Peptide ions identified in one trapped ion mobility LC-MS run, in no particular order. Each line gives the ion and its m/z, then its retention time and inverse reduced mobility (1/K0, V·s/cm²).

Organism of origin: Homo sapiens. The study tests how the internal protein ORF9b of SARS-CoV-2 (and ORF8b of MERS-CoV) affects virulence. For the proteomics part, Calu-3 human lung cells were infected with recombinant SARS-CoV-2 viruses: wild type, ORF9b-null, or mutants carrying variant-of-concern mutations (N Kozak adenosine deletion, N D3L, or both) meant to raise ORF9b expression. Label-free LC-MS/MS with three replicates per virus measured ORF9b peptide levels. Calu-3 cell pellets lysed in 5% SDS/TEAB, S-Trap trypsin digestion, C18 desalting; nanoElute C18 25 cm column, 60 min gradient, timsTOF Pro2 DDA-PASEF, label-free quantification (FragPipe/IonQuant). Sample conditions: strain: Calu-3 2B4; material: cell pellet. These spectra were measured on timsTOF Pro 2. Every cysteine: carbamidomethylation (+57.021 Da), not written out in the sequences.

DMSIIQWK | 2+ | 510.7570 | 40.6 min | 0.831
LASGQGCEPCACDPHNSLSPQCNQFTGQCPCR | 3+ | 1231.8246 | 28.3 min | 1.097
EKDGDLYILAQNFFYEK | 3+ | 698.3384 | 49.2 min | 0.885
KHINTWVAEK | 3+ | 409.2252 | 11.3 min | 0.751
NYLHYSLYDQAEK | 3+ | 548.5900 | 29.1 min | 0.836
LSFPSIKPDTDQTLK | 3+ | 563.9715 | 36.7 min | 0.849
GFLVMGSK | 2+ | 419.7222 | 29.6 min | 0.771
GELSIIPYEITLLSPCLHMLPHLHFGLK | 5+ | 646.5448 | 54.4 min | 0.908
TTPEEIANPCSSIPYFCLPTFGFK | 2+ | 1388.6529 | 53.8 min | 1.344
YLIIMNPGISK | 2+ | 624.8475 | 40.2 min | 0.929
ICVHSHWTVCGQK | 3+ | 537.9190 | 17.5 min | 0.794
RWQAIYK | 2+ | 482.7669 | 16.1 min | 0.814
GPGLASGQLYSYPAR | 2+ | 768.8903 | 32.8 min | 1.023
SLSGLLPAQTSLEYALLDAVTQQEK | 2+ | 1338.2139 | 55.8 min | 1.357
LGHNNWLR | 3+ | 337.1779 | 17.2 min | 0.689
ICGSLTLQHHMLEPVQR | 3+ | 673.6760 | 29.1 min | 0.909
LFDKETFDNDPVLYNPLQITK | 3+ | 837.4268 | 47.7 min | 0.973
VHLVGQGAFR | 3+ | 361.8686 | 20.6 min | 0.723
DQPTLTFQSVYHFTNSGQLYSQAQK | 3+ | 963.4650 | 44.2 min | 1.171
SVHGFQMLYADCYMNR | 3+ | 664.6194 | 38.5 min | 0.858
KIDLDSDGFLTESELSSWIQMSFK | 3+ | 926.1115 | 55.3 min | 0.978
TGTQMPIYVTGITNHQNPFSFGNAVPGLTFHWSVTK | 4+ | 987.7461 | 51.2 min | 1.140
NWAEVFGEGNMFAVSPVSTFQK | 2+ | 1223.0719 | 52.4 min | 1.276
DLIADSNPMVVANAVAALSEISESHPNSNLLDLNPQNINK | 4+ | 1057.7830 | 57.0 min | 1.145
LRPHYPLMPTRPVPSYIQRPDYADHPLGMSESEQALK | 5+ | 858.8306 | 37.3 min | 1.042
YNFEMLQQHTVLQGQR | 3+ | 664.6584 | 36.5 min | 0.853
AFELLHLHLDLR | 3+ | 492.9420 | 44.3 min | 0.797
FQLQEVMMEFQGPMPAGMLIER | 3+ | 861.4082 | 55.2 min | 0.982
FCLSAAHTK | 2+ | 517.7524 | 15.0 min | 0.855
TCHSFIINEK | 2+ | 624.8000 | 18.4 min | 0.917
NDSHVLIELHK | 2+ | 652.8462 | 20.0 min | 0.930
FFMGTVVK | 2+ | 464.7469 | 34.3 min | 0.805
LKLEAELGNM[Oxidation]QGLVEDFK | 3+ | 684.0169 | 40.6 min | 0.921
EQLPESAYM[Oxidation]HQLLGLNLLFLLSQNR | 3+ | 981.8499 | 55.2 min | 1.054
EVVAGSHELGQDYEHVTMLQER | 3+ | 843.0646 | 33.4 min | 0.967
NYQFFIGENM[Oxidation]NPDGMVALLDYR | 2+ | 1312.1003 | 52.3 min | 1.347
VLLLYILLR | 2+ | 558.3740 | 55.2 min | 0.896
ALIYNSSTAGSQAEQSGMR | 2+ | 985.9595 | 26.3 min | 1.128
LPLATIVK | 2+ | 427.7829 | 33.6 min | 0.774
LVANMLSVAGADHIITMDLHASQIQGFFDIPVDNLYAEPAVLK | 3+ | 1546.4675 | 56.5 min | 1.403
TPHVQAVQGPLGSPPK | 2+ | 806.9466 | 23.7 min | 1.038
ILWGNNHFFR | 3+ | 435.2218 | 36.7 min | 0.772
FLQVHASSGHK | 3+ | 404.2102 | 10.1 min | 0.713
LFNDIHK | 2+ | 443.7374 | 16.4 min | 0.791
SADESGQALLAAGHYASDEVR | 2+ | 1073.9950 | 34.6 min | 1.194
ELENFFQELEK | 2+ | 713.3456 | 46.7 min | 1.007
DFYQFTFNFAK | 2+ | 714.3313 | 49.5 min | 0.985
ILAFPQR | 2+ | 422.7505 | 28.2 min | 0.783
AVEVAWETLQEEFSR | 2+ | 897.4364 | 48.0 min | 1.163
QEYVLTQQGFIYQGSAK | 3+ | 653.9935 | 38.6 min | 0.945
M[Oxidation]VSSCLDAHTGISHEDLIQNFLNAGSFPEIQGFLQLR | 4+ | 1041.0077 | 55.0 min | 1.054
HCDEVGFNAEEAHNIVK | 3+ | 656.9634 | 25.6 min | 0.925
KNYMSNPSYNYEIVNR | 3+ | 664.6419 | 28.5 min | 0.882
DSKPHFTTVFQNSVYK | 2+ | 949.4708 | 31.6 min | 1.138
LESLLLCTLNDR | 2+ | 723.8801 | 43.2 min | 1.019
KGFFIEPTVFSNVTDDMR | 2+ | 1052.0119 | 46.8 min | 1.212
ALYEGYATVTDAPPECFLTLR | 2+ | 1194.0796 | 48.8 min | 1.283
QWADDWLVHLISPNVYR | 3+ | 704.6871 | 53.0 min | 0.952
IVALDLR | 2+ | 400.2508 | 31.5 min | 0.796
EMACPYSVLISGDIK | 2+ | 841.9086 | 43.9 min | 1.080